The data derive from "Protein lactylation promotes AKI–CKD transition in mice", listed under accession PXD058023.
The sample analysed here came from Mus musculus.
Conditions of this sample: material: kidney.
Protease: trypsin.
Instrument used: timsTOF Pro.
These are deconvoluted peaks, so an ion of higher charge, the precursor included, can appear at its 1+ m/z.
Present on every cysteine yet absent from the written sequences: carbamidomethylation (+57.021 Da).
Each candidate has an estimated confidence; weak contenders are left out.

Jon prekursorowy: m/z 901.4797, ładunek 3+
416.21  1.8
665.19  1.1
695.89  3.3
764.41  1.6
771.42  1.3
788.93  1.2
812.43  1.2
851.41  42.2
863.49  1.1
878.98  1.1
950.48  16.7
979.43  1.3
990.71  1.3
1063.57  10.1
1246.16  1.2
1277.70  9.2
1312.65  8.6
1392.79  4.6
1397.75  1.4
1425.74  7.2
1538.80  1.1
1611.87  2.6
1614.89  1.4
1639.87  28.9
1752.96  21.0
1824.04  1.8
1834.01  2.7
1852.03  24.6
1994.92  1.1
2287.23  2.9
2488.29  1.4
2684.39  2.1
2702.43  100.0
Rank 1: LTSNPLASHDYILK[hydroxyisobutyryl]IVPTVYEDK
Chance of being right: 40%
Other candidates: none found
Observed mass: 2701.417 Da
Matched peaks: prec 2702.43; y7 851.41; b14 1639.87; b16 1852.03; b15 1752.96; y8 950.48; y9 1063.57; y10 1277.70; b12 1312.65; b13 1425.74; y11++ 695.89; y19 2287.23; b16-H2O 1834.01; a14 1611.87; b4 416.21; y21 2488.29; a13 1397.75